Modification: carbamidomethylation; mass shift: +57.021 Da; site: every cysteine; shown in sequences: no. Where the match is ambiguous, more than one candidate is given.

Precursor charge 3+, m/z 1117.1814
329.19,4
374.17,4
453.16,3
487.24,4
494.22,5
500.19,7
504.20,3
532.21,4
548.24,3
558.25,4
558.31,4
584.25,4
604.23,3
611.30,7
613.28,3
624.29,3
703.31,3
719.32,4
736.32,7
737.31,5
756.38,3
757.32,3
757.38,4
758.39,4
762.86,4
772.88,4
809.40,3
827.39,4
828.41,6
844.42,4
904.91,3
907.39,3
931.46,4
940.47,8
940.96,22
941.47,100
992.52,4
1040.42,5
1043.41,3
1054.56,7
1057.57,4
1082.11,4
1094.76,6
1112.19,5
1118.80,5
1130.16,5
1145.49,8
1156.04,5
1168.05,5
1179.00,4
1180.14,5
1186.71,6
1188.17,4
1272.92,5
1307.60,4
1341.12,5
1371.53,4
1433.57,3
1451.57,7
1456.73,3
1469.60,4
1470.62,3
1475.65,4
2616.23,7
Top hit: TTSTMDVSTDSEDVPQLSGQSEIPSAEDLPGR
Assignment confidence: fairly high
Chemical formula: C136H221N37O59S
Bond coverage: 8 of 31
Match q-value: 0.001
Protein: Sperm equatorial segment protein 1 (Spesp1, Q9D5A0)
Protein positions: 218-249
Species: Mus musculus
Observed mass: 3348.522 Da
Matched peaks: 500.19 internal-PSAED, 613.28 internal-PSAEDL, 736.32 b7, 757.38 y7, 762.86 y15-H2O 2+, 827.39 y8-NH3, 828.41 y16 2+, 844.42 y8, 940.96 y18 2+, 941.47 y9, 1054.56 y10, 1156.04 y22 2+, 1307.60 y25 2+, 1451.57 b14-H2O, 1469.60 b14

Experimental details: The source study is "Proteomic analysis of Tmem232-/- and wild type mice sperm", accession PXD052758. The sample was prepared from Mus musculus. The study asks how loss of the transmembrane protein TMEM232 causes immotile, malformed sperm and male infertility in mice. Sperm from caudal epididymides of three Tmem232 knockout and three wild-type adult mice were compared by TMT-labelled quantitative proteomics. Sample details: material: sperm from caudal epididymis; time: 8 weeks old; multiplexed genotypes: Tmem232 knockout and wild type. Proteins were digested with trypsin. Instrument for these spectra: timsTOF Pro. The software merged each recognised isotope cluster into one peak at charge 1.